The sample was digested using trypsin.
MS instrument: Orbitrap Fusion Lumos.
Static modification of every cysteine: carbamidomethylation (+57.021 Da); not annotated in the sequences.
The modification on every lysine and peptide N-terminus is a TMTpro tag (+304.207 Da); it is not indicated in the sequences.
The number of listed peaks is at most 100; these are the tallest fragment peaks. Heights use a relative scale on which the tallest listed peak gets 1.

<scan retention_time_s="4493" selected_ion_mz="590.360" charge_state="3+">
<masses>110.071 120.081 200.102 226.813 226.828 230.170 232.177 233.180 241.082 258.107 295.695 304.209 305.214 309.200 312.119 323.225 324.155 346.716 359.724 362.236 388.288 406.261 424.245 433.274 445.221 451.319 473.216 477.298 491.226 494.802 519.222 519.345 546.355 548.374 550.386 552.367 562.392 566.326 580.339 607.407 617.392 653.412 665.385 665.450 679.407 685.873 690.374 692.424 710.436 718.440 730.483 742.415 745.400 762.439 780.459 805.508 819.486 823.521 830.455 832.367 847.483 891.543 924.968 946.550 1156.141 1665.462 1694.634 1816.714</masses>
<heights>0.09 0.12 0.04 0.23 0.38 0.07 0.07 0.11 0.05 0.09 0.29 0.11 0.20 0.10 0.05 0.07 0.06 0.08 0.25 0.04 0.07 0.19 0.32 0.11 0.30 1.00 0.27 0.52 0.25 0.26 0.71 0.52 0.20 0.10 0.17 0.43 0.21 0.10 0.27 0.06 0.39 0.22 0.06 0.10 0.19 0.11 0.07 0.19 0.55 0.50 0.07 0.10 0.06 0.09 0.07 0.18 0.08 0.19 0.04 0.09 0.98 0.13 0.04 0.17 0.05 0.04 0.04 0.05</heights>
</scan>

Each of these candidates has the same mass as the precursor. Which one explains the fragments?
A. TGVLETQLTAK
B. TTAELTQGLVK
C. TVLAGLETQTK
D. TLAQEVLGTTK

D, peptide TLAQEVLGTTK.

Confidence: high, 99%
Interpreted peaks: 200.102 internal AQ | 258.107 internal QE | 305.214 cleaved tag | 346.716 y4-H2O++ | 406.261 b1 | 451.319 y1 | 519.345 b2 | 552.367 y2 | 562.392 a3 | 653.412 y3 | 692.424 y4-H2O | 710.436 y4 | 718.440 b4 | 805.508 y5-H2O | 819.486 a5 | 823.521 y5 | 830.455 b5-NH3 | 847.483 b5 | 946.550 b6
Likely also present: GFAVTPPELTK, charge 3, m/z 590.02; its peaks: 580.339 b3 | 665.450 y3 | 679.407 b4 | 780.459 b5 | 891.543 y5